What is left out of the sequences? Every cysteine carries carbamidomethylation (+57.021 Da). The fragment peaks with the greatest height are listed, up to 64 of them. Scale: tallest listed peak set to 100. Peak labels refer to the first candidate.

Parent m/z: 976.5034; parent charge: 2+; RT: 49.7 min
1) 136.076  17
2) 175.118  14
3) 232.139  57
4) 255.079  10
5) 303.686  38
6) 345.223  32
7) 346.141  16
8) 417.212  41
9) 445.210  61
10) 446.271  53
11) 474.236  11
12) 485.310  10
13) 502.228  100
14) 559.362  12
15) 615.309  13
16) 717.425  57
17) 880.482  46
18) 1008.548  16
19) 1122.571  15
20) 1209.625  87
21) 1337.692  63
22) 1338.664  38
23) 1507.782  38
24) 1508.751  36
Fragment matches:
502.228 b5
1337.692 y12
445.210 b4
232.139 y2
717.425 y7
446.271 y4
417.212 a4
1507.782 y14
345.223 y3
136.076 imm(Y)
346.141 b3
175.118 y1
615.309 b6
559.362 y5
474.236 a5
Interpretation: [-17.0265]-QAYVGLDSDRFGTLTLGR 0.99
Monoisotopic mass: 1950.9799 Da | Error: +6.3 ppm | Explained intensity: 66% | Backbone bonds with an ion: 10 of 17 | Precursor neutral mass: 1950.992 Da | Residues whose order the peaks leave open: Q1-Y3, D7-F11, G12-T13

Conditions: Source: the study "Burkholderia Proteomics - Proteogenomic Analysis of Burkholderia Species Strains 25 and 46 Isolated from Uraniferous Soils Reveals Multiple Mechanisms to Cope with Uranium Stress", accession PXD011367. This sample is of Burkholderia sp. H5.7(2011) origin. Sample details: strain: SRS-46; genome: SAMN08567954; material: cells; treatment: uranyl nitrate; dose: 1000 µM uranium; time: 1 day; medium: 4 M medium with 0.04% yeast extract. For digestion, trypsin was used. Which instrument? Q Exactive.